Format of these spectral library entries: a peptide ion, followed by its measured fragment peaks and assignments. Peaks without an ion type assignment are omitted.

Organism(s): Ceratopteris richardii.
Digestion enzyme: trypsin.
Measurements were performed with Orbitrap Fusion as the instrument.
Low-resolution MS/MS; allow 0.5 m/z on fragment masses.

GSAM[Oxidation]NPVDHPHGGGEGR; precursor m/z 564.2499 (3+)
232.12	22	y(2)
383.90	12	y(8)^2
452.25	41	y(9)^2
477.23	10	b(5)
545.55	53	y(16)^3
558.29	22	prec-18^3
607.99	100	y(12)^2
664.70	70	y(13)^2
721.45	16	b(15)-18^2
730.47	23	b(15)^2
766.31	11	y(8)
Confidence in the match: very strong

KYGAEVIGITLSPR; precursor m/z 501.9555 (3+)
272.18	17	y(2)
359.21	74	y(3)
372.22	16	y(7)^2 or b(7)-18^2
466.35	52	b(9)^2
472.27	54	y(4)
473.22	14	y(4) 13C
495.92	27	prec-18^3
516.87	40	b(10)^2
564.42	49	b(11)-18^2
573.34	100	y(5)
574.33	24	y(5) 13C
616.80	34	b(12)^2
648.27	26	b(6)
743.42	17	y(7)
761.34	26	b(7)
818.39	13	b(8)
Confidence in the match: very strong